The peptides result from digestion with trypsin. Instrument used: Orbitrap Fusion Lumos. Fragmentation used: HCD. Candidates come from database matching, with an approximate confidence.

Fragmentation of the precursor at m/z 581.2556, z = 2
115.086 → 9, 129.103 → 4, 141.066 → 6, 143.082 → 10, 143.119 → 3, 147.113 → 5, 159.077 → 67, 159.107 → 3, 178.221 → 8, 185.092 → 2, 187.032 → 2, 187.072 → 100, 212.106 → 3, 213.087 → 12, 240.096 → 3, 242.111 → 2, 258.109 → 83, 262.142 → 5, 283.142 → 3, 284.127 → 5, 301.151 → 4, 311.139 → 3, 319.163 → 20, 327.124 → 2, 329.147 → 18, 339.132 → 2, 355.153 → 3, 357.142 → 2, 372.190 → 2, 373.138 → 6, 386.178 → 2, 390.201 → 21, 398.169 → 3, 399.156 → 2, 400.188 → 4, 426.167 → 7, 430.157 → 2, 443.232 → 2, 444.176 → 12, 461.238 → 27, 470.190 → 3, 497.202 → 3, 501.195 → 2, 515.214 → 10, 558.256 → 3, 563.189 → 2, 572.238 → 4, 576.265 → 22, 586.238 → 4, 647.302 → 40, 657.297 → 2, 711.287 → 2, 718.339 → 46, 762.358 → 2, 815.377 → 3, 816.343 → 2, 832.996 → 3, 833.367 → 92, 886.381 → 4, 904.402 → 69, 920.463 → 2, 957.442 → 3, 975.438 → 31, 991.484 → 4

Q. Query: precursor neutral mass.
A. Taking the proton mass 1.00728 off the m/z and then multiplying by 2 gives 1160.497 Da.

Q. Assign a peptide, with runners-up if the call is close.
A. DAAADAGADAKDA
Posterior probability: 0.99

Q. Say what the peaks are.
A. b2 (187.072) | y9 (833.367) | b3 (258.109) | y10 (904.402) | a2 (159.077) | y8 (718.339) | y7 (647.302) | y11 (975.438) | b4 (329.147) | b5 (444.176) | AA internal (143.082) | b6 (515.214) | AA-CO internal (115.086) | b5-H2O (426.167) | a4 (301.151) | y10-H2O (886.381) | b7 (572.238) | b6-H2O (497.202) | b3-H2O (240.096) | b4-H2O (311.139) | b11 (957.442) | y9-NH3 (816.343)

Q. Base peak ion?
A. For m/z 187.072, the assignment is b2: the first 2 residues (DA), charge 1+.

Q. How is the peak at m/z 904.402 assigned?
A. You are looking at y10 at m/z 904.402, which corresponds to the last 10 residues (ADAGADAKDA), charge 1+.

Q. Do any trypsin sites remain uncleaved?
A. 1, located after K11.

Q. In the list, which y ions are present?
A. y7, y8, y9, y10 and y11.